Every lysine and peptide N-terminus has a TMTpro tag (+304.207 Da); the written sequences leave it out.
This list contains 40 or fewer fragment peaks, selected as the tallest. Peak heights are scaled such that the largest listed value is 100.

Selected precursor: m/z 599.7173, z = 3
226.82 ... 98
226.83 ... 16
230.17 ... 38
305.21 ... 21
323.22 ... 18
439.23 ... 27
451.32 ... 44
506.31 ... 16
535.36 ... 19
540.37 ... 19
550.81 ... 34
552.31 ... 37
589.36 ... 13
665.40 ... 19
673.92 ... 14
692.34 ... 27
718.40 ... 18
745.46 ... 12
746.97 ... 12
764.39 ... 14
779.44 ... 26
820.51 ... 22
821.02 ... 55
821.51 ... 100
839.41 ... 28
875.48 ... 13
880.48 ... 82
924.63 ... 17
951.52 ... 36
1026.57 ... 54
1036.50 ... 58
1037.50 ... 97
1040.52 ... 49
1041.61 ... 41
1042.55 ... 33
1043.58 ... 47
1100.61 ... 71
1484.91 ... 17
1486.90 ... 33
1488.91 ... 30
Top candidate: NGIEPVKK, 90%
Elemental formula: C63[13C]21H144N14[15N]6O21
Monoisotopic mass: 1796.1342 Da
Error: -2.3 ppm
Explained intensity: 10%
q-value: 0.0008
Protein: Uncharacterized protein (Bd2922, Q6MJ61)
Marked peaks: 451.32 (y1), 305.21 (intact tag), 540.37 (y4^2+), 665.40 (b7-NH3^2+), 718.40 (b4), 673.92 (b7^2+), 589.36 (b3)
Likely co-fragmented peptide: EEEFIAR, charge 2, m/z 599.32; its peaks: 506.31 (y4), 692.34 (b3), 764.39 (y6), 839.41 (b4)

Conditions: The sample derives from Bdellovibrio bacteriovorus HD100. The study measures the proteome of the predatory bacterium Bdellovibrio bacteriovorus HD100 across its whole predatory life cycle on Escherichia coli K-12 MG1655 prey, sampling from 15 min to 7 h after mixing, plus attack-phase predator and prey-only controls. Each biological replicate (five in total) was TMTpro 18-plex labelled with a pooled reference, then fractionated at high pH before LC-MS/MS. Sample details: strain: HD100 and K-12 MG1655; material: cell pellet; genotype: wild type; medium: Ca/HEPES buffer. The enzyme used for digestion was trypsin. MS used: Orbitrap Fusion Lumos.